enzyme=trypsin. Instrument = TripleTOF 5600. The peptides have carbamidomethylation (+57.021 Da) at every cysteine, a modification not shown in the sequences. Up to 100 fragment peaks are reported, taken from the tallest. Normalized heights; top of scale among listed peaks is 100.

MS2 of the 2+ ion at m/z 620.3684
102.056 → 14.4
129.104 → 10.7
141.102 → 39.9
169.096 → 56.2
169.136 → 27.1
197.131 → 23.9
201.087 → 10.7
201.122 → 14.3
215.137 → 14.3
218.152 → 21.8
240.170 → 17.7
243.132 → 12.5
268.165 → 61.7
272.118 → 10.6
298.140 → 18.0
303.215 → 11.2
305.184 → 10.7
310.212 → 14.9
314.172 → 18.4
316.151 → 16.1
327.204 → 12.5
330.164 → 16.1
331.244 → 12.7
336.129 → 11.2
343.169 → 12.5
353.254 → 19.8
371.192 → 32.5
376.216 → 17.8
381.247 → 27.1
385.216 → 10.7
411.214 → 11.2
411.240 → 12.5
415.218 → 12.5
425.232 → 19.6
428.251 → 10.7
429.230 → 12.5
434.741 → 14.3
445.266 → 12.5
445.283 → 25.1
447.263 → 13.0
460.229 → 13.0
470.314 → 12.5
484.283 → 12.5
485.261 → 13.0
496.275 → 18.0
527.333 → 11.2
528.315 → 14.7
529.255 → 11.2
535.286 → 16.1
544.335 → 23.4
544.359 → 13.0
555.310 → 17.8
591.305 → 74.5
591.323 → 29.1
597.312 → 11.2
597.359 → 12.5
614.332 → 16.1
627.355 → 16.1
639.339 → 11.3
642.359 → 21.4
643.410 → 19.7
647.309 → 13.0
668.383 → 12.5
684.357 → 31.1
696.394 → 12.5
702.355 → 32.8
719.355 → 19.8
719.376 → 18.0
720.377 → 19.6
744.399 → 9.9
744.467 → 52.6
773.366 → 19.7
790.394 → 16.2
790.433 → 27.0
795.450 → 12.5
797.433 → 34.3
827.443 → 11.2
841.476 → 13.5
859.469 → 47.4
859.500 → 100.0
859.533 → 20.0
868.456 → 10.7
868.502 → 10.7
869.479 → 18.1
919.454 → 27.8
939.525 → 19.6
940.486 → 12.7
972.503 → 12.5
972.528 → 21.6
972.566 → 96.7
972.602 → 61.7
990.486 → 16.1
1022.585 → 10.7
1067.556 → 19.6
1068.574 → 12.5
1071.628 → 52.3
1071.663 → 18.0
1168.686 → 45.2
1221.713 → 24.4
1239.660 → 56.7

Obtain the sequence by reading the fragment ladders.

At charge 2+, a precursor m/z of 620.3684 gives a neutral mass of 1238.722 Da.

Series: y; read from: C-terminus; start: water plus a proton (19.018):
y2 218.152: +199.134 = tentatively A + K, order unknown
y3 331.244: +113.092 = L/I
y4 445.283: +114.039 = N
y5 544.335: +99.052 = V
y6 643.410: +99.075 = V
y7 744.467: +101.057 = T
y8 859.500: +115.033 = D
y9 972.566: +113.066 = L/I
y10 1071.628: +99.062 = V
y11 1168.686: +97.058 = P
Step from the final y ion to the whole peptide (MH+): 71.04 = A

The b-ion series, read from the N-terminus, with a start of 1.007 (one proton):
b2 169.096: +168.089 = tentatively A + P, order unknown
b3 268.165: +99.069 = V
b4 381.247: +113.082 = L/I
b5 496.275: +115.028 = D
b6 597.312: +101.037 = T
b7 696.394: +99.082 = V
b8 795.450: +99.056 = V
b10 1022.585: +227.135 = tentatively A + R, or L/I + N, or Q + V, order unknown
From the final b ion to the full peptide (MH+, water subtracted): 199.13 = tentatively A + K, order unknown

Result: APVLDTVVNL[gap 199.134], incomplete where a mass is shown. Each L may be isoleucine.

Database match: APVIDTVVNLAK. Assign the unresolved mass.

199.134 = AK (calculated 199.132)
The peptide's calculated mass is 1238.723 Da.

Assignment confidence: 0.99
Fragment ions: y2 at 218.15; y3 at 331.24; y4 at 445.28; y5 at 544.34; y6 at 643.41; y7 at 744.47; y8 at 859.50; y9 at 972.57; y10 at 1071.63; y11 at 1168.69; b2 at 169.10; b3 at 268.17; b4 at 381.25; b5 at 496.28; b6 at 597.31; b7 at 696.39; b8 at 795.45; b10 at 1022.59; y1-H2O at 129.10; y2-NH3 at 201.12; y4-NH3 at 428.25; y5-NH3 at 527.33; y8-H2O at 841.48; a2 at 141.10; a3 at 240.17; a4 at 353.25; internal DTV-H2O at 298.14; internal PVI at 310.21; internal DTV at 316.15; internal VNL at 327.20; internal IDT at 330.16; internal DTVV at 415.22; internal PVID at 425.23; internal VIDT at 429.23